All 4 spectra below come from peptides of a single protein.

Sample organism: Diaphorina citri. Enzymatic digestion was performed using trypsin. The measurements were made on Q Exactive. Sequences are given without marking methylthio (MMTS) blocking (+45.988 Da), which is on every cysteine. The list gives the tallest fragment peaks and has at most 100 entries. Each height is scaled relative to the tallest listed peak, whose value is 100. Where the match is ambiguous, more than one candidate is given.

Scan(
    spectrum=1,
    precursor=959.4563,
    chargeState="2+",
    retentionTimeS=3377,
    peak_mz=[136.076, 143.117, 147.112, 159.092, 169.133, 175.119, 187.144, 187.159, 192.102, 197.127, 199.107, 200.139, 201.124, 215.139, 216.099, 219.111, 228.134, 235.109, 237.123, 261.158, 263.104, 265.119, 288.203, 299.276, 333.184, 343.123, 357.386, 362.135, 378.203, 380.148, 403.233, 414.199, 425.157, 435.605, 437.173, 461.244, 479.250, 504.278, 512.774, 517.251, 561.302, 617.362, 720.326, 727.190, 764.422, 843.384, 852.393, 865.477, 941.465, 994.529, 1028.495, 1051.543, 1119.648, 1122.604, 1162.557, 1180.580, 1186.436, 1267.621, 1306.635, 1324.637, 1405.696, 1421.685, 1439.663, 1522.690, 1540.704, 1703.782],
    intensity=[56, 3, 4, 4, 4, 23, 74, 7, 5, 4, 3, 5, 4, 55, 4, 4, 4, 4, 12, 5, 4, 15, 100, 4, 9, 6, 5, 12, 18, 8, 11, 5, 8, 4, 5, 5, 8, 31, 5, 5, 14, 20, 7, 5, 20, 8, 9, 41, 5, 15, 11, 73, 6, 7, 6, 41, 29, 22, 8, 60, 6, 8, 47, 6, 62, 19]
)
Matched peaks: 175.119 [y1] | 288.203 [y2] | 403.233 [y3] | 504.278 [y4] | 617.362 [y5] | 764.422 [y6] | 865.477 [y7] | 994.529 [y8] | 1051.543 [y9] | 1180.580 [y10] | 1267.621 [y11] | 1324.637 [y12] | 1439.663 [y13] | 1540.704 [y14] | 1703.782 [y15] | 852.393 [y15++] | 215.139 [b2] | 378.203 [b3] | 479.250 [b4] | 1306.635 [y12-H2O] | 1522.690 [y14-H2O] | 843.384 [y15-H2O++] | 197.127 [b2-H2O] | 461.244 [b4-H2O] | 187.144 [a2] | 237.123 [internal-YT-CO] | 261.158 [internal-FI] | 265.119 [internal-YT] | 362.135 [internal-YTD-H2O] | 380.148 [internal-YTD] | 136.076 [imm Y]
Best candidate: TLYTDGSEGETFITDIR (almost certain)

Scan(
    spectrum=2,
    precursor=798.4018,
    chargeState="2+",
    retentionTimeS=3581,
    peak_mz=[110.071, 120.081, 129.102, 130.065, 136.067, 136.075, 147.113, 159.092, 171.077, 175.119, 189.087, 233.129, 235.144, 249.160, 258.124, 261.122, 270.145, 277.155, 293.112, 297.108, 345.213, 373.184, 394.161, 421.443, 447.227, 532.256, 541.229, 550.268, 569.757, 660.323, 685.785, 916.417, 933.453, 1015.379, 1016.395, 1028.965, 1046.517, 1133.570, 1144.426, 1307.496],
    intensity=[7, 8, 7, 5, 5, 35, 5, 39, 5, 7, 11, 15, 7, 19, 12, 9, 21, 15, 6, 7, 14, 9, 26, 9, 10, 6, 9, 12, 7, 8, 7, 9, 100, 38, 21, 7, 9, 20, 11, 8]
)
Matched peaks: 175.119 [y1] | 447.227 [y4] | 933.453 [y8] | 1133.570 [y10] | 660.323 [y11++] | 277.155 [b2] | 550.268 [b4] | 916.417 [y8-NH3] | 532.256 [b4-H2O] | 249.160 [a2] | 120.081 [imm F] | 136.075 [imm Y] | 159.092 [imm W]
Best candidate: LYWSLPNQFTGNR (almost certain)

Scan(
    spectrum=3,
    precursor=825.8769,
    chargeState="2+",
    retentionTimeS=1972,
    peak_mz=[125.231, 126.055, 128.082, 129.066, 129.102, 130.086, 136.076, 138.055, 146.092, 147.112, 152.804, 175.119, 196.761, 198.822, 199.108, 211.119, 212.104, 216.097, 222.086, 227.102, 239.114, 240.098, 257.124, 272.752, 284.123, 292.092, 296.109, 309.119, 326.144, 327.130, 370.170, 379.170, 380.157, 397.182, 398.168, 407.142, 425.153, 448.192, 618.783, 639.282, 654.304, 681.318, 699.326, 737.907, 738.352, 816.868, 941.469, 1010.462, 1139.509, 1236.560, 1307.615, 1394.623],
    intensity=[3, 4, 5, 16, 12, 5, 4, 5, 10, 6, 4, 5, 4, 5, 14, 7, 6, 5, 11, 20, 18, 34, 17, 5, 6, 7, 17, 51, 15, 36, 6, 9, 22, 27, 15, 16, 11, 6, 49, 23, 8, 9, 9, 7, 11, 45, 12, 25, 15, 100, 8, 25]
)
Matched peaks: 147.112 [y1] | 296.109 [y2] | 425.153 [y3] | 639.282 [y5] | 738.352 [y6] | 1010.462 [y9] | 1139.509 [y10] | 1236.560 [y11] | 618.783 [y11++] | 654.304 [y12++] | 1394.623 [y13] | 257.124 [b2] | 129.102 [y1-H2O] | 130.086 [y1-NH3] | 407.142 [y3-H2O] | 239.114 [b2-H2O] | 240.098 [b2-NH3] | 326.144 [b3-H2O] | 327.130 [b3-NH3] | 397.182 [b4-H2O] | 398.168 [b4-NH3] | 816.868 [prec-H2O++] | 199.108 [internal-PE-CO] | 216.097 [internal-QS] | 227.102 [internal-PE] | 284.123 [internal-PEG]
Best candidate: QQSAPEGSQVTIECK (almost certain)

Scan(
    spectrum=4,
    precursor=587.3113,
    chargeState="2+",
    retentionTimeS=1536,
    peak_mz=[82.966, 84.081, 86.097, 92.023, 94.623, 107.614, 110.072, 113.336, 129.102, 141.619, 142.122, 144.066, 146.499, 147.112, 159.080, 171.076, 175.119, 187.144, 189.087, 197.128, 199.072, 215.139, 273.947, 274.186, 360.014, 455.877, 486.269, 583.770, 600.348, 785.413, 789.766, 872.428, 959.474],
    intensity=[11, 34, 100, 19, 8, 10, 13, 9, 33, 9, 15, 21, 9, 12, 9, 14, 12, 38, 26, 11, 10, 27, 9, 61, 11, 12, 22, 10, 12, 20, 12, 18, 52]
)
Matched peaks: 175.119 [y1] | 274.186 [y2] | 486.269 [y4] | 959.474 [y9] | 215.139 [b2] | 785.413 [b8] | 197.128 [b2-H2O] | 187.144 [a2] | 171.076 [internal-TS-H2O] | 189.087 [internal-TS] | 86.097 [imm L/I]
Best candidate: ITSSGLEPDVR (almost certain)

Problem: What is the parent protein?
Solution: Basement membrane-specific heparan sulfate proteoglycan core protein (LOC103509453, A0A3Q0ITJ2).